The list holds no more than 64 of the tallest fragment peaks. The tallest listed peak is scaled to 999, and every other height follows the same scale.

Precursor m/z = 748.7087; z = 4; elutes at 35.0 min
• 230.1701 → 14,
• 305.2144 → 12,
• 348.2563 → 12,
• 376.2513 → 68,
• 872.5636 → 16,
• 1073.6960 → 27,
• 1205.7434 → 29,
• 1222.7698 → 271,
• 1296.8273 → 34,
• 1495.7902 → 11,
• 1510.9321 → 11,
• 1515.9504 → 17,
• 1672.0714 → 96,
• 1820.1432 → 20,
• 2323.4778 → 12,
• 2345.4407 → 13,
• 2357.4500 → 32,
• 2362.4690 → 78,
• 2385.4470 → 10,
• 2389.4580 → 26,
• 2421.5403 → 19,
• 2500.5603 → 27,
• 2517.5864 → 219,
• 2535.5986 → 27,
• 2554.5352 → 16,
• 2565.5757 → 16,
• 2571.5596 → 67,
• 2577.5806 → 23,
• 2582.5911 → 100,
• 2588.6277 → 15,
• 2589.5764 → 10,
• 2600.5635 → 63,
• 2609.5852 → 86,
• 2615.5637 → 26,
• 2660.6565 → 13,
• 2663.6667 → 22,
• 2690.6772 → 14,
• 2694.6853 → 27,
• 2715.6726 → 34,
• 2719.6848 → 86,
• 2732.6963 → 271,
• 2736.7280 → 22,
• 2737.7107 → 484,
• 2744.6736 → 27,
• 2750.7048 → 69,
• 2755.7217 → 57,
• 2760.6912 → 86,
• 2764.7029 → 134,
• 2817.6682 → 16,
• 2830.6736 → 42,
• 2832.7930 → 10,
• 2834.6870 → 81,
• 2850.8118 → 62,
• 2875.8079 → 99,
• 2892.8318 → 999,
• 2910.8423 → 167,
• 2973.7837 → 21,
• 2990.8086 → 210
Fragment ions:
y5: 872.56
y8: 1222.77
b1: 376.25
b5: 1073.70
y8-NH3: 1205.74
y14-H3PO4: 2421.54
b8-H3PO4: 1672.07
a1: 348.26
cleaved tag: 305.21
First choice: (tmtpro)-APPAK(tmtpro)PK(tmtpro)S(ph)PPRPAK(tmtpro)PR
Confidence in the match: 90%
Modifications: a TMTpro tag on the N-terminus, a TMTpro tag on K5, a TMTpro tag on K7, phosphorylation on S8 and a TMTpro tag on K14
Elemental formula: C109[13C]28H232N29[15N]8O33P
Share of listed intensity explained: 12%
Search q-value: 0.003
Protein match: Myelin-associated oligodendrocyte basic protein (Mobp, Q63327)
Species: Rattus norvegicus
Residues whose order the peaks leave open: P2-K5, P6-S8, P9-R11, P12-R16

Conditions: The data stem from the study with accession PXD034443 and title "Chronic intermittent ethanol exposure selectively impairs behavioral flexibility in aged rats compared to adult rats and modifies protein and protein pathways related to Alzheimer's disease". Taxon: Rattus norvegicus. Digestion: trypsin. MS/MS acquired on Q Exactive HF.